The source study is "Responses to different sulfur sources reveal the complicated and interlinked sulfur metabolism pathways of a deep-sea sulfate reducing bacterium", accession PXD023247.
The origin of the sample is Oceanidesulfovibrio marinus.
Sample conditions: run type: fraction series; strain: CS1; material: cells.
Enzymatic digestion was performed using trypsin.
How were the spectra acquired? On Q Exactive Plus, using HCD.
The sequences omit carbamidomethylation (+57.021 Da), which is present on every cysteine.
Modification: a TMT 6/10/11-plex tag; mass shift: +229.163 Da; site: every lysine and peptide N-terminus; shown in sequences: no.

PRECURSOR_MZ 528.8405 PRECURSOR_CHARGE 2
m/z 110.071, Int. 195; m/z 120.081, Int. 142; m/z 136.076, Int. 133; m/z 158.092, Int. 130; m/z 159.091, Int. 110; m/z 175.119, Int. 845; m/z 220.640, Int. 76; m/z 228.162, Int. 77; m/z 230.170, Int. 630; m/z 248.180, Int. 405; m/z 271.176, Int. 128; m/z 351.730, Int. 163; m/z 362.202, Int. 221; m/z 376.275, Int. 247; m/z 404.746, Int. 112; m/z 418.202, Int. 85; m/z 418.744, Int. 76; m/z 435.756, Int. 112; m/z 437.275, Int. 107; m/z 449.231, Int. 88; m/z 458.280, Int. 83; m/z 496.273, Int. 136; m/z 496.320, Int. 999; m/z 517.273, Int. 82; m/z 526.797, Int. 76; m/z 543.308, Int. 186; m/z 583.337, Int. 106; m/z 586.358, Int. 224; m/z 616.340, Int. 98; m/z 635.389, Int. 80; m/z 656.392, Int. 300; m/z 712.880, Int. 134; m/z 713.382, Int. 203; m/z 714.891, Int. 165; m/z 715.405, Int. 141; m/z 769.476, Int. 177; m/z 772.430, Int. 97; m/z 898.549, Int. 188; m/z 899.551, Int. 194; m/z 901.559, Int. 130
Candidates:
* AGNAIILR (99%)
Modified residues: only the fixed ones
Calculated mass: 1055.6654 Da
Error: +1.0 ppm
Matched intensity: 30%
Precursor neutral mass: 1055.666 Da
Labelled peaks: 158.092 [y_1-NH3], 175.119 [y_1], 230.170 [intact tag], 271.176 [y_2-NH3], 543.308 [b_4], 656.392 [b_5], 769.476 [b_6]